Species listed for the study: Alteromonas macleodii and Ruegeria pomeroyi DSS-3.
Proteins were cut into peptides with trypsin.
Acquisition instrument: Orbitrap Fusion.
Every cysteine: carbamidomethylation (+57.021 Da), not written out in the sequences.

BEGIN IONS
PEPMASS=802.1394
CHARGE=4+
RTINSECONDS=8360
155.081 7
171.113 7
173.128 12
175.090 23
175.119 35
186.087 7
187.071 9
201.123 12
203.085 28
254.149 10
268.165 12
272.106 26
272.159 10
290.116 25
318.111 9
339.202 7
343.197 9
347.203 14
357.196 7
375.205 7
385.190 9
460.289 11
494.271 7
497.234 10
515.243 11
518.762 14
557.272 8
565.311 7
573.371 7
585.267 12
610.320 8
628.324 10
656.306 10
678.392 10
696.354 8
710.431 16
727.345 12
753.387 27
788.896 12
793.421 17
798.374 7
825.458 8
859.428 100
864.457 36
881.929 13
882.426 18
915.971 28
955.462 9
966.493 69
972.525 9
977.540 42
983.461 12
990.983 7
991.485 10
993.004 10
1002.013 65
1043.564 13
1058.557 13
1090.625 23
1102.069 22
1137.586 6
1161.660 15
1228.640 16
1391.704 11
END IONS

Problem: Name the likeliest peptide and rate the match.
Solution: MADPGLAAAQGLEAFGEGQYGQAFDHLLTAR
How sure: very high, 99%

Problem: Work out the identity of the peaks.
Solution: 175.090 a2; 175.119 y1; 203.085 b2; 268.165 int PGL; 290.116 a3; 318.111 b3; 339.202 int PGLA; 347.203 y3; 460.289 y4; 557.272 a6; 573.371 y5; 585.267 b6; 656.306 b7; 696.354 y12++; 710.431 y6; 727.345 b8; 788.896 y14++; 798.374 b9; 825.458 y7; 881.929 y16++; 882.426 y16++ isotope; 955.462 y17++; 972.525 y8; 983.461 b11; 990.983 y18++; 991.485 y18++ isotope; 1043.564 y9; 1228.640 y11; 1391.704 y12
Looks chimeric with: IGGSEALLADLAATFR [z=2] - 171.113 b2; 494.271 y4; 515.243 b6; 565.311 y5; 678.392 y6; 793.421 y7; 864.457 y8; 977.540 y9; 1090.625 y10; 1161.660 y11